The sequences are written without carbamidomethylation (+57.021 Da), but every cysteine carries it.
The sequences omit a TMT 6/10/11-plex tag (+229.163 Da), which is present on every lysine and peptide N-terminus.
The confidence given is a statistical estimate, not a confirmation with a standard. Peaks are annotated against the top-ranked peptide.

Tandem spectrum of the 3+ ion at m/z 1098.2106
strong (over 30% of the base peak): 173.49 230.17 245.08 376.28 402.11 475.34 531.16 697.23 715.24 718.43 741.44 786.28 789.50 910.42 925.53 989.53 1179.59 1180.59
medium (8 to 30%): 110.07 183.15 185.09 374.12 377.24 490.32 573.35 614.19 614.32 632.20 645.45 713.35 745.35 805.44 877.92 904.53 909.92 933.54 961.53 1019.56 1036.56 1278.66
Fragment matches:
110.07: Imm-H
230.17: tag ion
376.28: y(1)
377.24: b(1)
490.32: b(2)
573.35: y(3)-CH4SO
614.32: b(8)^2
718.43: b(4)
741.44: y(5)-CH4SO
745.35: b(10)^2
805.44: y(5)
909.92: b(13)^2
910.42: b(13)^2 isotope
925.53: y(7)-CH4SO
933.54: a(6)
961.53: b(6)
989.53: y(7)
Candidates: {"FIIDGWHEM[+15.9949]DSQNPLFQPSPAM[+15.9949]NK": "90%"}
Mods: oxidation on M9 and oxidation on M22; Protein match: Hydroxyacyl-coenzyme A dehydrogenase, mitochondrial (HADH, P00348); Protein positions: 272-295; Neutral mass: 3291.610 Da

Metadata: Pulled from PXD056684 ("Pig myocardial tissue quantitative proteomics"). The sample was sourced from Sus scrofa domesticus. The sample: strain: Large White; material: myocardial tissue. Digested with trypsin. Acquisition details: instrument Orbitrap Fusion, fragmentation HCD.